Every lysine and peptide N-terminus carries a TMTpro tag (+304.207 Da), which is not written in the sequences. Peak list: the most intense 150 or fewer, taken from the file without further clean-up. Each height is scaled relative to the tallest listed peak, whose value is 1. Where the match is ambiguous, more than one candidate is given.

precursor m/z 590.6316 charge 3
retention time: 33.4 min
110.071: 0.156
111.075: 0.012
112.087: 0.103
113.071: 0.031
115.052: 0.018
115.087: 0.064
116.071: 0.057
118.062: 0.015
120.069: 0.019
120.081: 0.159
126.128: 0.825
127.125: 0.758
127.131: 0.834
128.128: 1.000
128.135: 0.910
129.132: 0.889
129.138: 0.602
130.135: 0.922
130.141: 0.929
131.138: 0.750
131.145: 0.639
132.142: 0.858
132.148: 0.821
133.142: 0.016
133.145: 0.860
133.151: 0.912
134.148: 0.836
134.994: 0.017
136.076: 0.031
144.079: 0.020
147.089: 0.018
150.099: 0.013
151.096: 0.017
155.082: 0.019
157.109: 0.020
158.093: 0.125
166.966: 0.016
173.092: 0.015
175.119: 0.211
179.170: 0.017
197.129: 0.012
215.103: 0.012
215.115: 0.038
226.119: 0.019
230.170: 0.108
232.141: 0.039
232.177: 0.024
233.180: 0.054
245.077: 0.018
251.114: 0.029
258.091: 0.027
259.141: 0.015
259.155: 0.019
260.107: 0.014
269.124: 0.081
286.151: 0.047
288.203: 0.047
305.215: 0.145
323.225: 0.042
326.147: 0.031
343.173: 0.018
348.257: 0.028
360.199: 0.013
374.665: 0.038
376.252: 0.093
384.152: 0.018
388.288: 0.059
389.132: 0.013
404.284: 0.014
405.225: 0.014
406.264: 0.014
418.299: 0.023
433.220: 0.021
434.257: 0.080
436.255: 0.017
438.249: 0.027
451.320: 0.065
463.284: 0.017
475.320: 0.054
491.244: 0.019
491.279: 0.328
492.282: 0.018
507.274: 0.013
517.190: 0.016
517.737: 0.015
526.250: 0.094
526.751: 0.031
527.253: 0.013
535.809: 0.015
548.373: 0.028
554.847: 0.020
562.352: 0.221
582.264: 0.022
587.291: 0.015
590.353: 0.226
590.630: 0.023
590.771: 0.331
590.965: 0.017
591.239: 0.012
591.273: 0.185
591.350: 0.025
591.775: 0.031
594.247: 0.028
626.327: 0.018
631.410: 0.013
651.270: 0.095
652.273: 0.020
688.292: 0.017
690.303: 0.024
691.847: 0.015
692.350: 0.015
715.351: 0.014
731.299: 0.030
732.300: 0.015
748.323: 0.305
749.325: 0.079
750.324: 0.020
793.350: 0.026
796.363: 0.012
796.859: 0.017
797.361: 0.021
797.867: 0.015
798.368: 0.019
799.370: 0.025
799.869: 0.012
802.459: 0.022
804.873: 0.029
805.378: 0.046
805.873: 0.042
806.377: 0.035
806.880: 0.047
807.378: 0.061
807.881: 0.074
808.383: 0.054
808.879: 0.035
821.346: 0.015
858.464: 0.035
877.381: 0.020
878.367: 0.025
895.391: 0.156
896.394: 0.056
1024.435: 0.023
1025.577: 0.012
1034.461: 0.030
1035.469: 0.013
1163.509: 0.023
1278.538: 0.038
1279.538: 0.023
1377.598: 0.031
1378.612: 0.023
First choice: AVDERFPGCMQGR - very high
Matched intensity: 83%
Bonds covered: 11 of 12
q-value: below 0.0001
Organism: Homo sapiens
Measured neutral mass: 1768.873 Da
Peaks accounted for:
mz,ion
175.119,y1
232.141,y2
360.199,y3
491.244,y4
594.247,y5
651.270,y6
748.323,y7
374.665,y7^2
895.391,y8
526.250,y9^2
376.252,b1
475.320,b2
438.249,b5^2
157.109,y1-H2O
158.093,y1-NH3
215.115,y2-NH3
343.173,y3-NH3
731.299,y7-NH3
878.367,y8-NH3
1034.461,y9-NH3
517.737,y9-NH3^2
1163.509,y10-NH3
582.264,y10-NH3^2
1278.538,y11-NH3
1377.598,y12-NH3
858.464,b5-NH3
348.257,a1
562.352,a3
590.630,p^3
155.082,int. PG
215.103,int. VD
245.077,int. DE
258.091,int. PGC
260.107,int. MQ
286.151,int. ER
389.132,int. PGCM
433.220,int. ERF
517.190,int. PGCMQ
112.087,Imm-R-NH3
120.081,Imm-F
305.215,intact tag
126.128,tag reporter
127.125,tag reporter
127.131,tag reporter
128.128,tag reporter
128.135,tag reporter
129.132,tag reporter
129.138,tag reporter
130.135,tag reporter
130.141,tag reporter
131.138,tag reporter
131.145,tag reporter
132.142,tag reporter
132.148,tag reporter
133.142,tag reporter
133.145,tag reporter
133.151,tag reporter
134.148,tag reporter
526.751,y9^2+i
527.253,y9^2+2i
590.965,p^3+i
652.273,y6+i
732.300,y7-NH3+i
749.325,y7+i
750.324,y7+2i
896.394,y8+i
1035.469,y9-NH3+i
1279.538,y11-NH3+i
1378.612,y12-NH3+i

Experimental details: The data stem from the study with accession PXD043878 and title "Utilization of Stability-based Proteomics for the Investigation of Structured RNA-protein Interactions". The biological material was derived from Homo sapiens. Sample details: strain: LNCaP; material: nuclear lysate. Digestion enzyme: trypsin. Spectra were acquired by HCD fragmentation; the instrument was Orbitrap Exploris 480.